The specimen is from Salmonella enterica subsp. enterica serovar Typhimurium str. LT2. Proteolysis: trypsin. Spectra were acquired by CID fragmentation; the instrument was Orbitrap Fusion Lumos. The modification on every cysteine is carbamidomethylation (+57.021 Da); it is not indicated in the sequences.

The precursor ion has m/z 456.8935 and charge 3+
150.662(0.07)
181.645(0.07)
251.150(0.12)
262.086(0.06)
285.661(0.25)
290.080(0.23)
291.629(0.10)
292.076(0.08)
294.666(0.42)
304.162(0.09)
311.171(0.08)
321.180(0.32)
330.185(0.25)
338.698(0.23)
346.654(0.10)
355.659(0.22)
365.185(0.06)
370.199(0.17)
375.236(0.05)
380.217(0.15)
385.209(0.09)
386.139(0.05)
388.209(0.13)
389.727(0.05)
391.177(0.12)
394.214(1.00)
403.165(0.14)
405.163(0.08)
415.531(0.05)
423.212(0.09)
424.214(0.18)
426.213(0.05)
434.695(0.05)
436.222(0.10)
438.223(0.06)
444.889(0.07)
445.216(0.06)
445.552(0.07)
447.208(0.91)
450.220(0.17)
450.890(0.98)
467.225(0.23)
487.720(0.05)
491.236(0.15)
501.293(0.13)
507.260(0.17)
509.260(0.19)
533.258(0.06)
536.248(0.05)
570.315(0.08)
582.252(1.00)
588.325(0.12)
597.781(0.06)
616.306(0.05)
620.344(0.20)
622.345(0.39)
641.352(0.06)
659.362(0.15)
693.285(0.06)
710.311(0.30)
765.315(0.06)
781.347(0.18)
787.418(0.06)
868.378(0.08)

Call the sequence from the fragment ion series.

Precursor m/z 456.8935, charge 3+, neutral mass 1367.659 Da.

y series, reading in from the C-terminus, initial value water plus a proton (19.018):
y2 304.162: +285.144 = a gap, perhaps E + R, or V + W
y3 467.225: +163.063 = Y
y4 582.252: +115.027 = D
y5 710.311: +128.059 = Q
y6 781.347: +71.036 = A
y7 868.378: +87.031 = S
Interval from the last y ion to the full peptide (MH+): 500.29 = an unresolved gap

Starting from a proton (1.007), the b series reads from the N-terminus:
b2 251.150: +250.143 = a gap, perhaps H + L/I
b3 388.209: +137.059 = H
b4 501.293: +113.084 = L/I
b5 588.325: +87.032 = S
b6 659.362: +71.037 = A
b7 787.418: +128.056 = Q

What the steps support is (250.143 Da)HLSAQDY(285.144 Da); they leave the rest open. L is written for L/I.

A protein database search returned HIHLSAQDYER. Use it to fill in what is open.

HI weighs 250.143, for the gap of 250.143.
ER weighs 285.144, for the gap of 285.144.
Whole peptide: calculated 1367.658 Da, measured 1367.659.

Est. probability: 0.99
Assignments: b2 = 251.150, b5-H2O 2+ = 285.661, y4 2+ = 291.629, b5 2+ = 294.666, y2 = 304.162, b6-H2O 2+ = 321.180, b6 2+ = 330.185, y5-H2O 2+ = 346.654, y5 2+ = 355.659, b3-H2O = 370.199, b7-H2O 2+ = 385.209, b3 = 388.209, y6 2+ = 391.177, b7 2+ = 394.214, y7 2+ = 434.695, precursor-H2O 3+ = 450.890, y3 = 467.225, y8 2+ = 491.236, b4 = 501.293, b9 2+ = 533.258, b5-H2O = 570.315, y4 = 582.252, b5 = 588.325, b10 2+ = 597.781, y10 2+ = 616.306, b6-H2O = 641.352, b6 = 659.362, y5-NH3 = 693.285, y5 = 710.311, y6 = 781.347, b7 = 787.418, y7 = 868.378